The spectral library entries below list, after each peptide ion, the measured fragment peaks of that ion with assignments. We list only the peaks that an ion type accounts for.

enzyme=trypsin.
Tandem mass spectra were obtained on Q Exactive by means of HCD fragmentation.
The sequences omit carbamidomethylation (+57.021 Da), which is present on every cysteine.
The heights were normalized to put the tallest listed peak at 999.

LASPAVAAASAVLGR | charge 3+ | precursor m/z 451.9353
115.087 222 int(AA-CO)
131.082 194 int(AS-CO)
141.102 163 int(PA-CO)
143.082 206 int(AA)
143.118 346 int(AV-CO)
157.097 96 int(SP-CO)
157.133 511 a2
158.092 136 y1-NH3
159.076 256 int(AS)
169.097 414 int(PA)
171.113 183 int(AV)
175.119 333 y1
185.092 156 int(SP)
185.128 548 b2
185.165 147 int(VL-CO)
213.160 84 int(VL)
215.114 139 y2-NH3
232.140 413 y2
238.118 86 int(ASP-H2O)
256.129 326 int(ASP)
258.145 134 int(SAV)
268.165 349 int(PAV)
272.160 102 b3
327.166 93 int(ASPA)
328.198 152 y3-NH3
339.203 170 int(PAVA)
345.224 733 y3
355.197 87 int(SPAV)
440.251 204 b5
444.293 795 y4
515.330 569 y5
521.309 102 b6-H2O
539.319 297 b6
592.345 107 b7-H2O
602.362 999 y6
610.356 236 b7
673.399 502 y7
681.393 115 b8
744.436 323 y8
797.462 81 y9-H2O
815.472 280 y9
Estimated confidence: 0.99

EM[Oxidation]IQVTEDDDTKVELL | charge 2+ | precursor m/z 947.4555
132.102 86 y1
200.139 84 int(QV-CO)
201.123 59 int(VT)
213.087 217 b2-CH4SO
215.139 95 int(EL-CO)
225.123 63 int(EL-H2O)
228.134 66 int(QV)
229.118 103 int(VE)
230.150 80 int(TK)
242.150 521 int(IQ)
243.134 77 int(EL)
245.186 185 y2
259.075 966 b2-H2O
277.085 999 b2
326.171 67 b3-CH4SO
341.218 68 int(IQV)
342.203 62 int(VEL)
372.159 501 b3-H2O
389.185 323 int(M[Oxidation]IQ)
390.169 240 b3
447.136 72 int(DDDT)
470.297 92 int(KVEL)
500.218 483 b4-H2O
518.228 218 b4
599.286 200 b5-H2O
601.392 137 y5
617.296 116 b5
700.333 80 b6-H2O
702.439 145 y6
1047.525 89 y9
1176.565 91 y10
1277.612 454 y11
1376.681 236 y12
1486.733 68 y13-H2O
1487.719 127 y13-NH3
1504.742 73 y13
1617.821 96 y14
Estimated confidence: 0.99

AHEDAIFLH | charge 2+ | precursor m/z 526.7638
84.045 68 immonium E-H2O
86.097 262 immonium L/I
102.055 62 immonium E
110.072 621 immonium H
120.081 125 immonium F
156.077 999 y1
181.108 167 a2
209.103 479 b2
251.150 36 y2-H2O
267.109 37 int(HE)
269.161 165 y2
300.155 34 int(DAI)
316.113 40 int(EDA)
338.146 58 b3
416.228 49 y3
429.197 23 int(EDAI)
447.222 25 int(DAIF)
453.173 58 b4
491.243 73 y8 2+
524.210 89 b5
637.294 83 b6
715.380 22 y6
756.365 19 a7
784.362 53 b7
826.409 35 y7-H2O
844.417 42 y7
Estimated confidence: 0.99

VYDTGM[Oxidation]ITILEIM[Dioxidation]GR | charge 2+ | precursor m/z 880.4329
131.082 65 int(TG-CO)
136.076 523 immonium Y
158.092 32 y1-NH3
159.076 111 int(TG)
175.119 94 y1
197.129 32 int(IT-H2O)
205.064 83 int(GM[Oxidation])
215.139 59 int(IT)
217.082 104 int(DT)
232.140 90 y2
235.144 524 a2
256.093 71 int(DTG-H2O)
263.139 180 b2
274.103 329 int(DTG)
279.098 93 int(YD)
306.112 129 int(TGM[Oxidation])
378.166 165 b3
380.145 60 int(YDT)
395.171 159 y3
419.195 58 int(TGM[Oxidation]I)
421.139 164 int(DTGM[Oxidation])
479.213 47 b4
508.256 297 y4
619.273 56 b6-CH4SO
637.298 340 y5
683.270 64 b6
732.357 33 b7-CH4SO
750.381 599 y6
848.433 50 precursor-CH4SO 2+
863.465 381 y7
964.513 999 y8
1077.598 460 y9
1160.637 126 y10-CH4SO
1217.657 292 y11-CH4SO
1224.634 79 y10
1281.656 176 y11
1318.706 146 y12-CH4SO
1382.701 98 y12
1433.731 234 y13-CH4SO
1497.728 134 y13
Estimated confidence: 0.90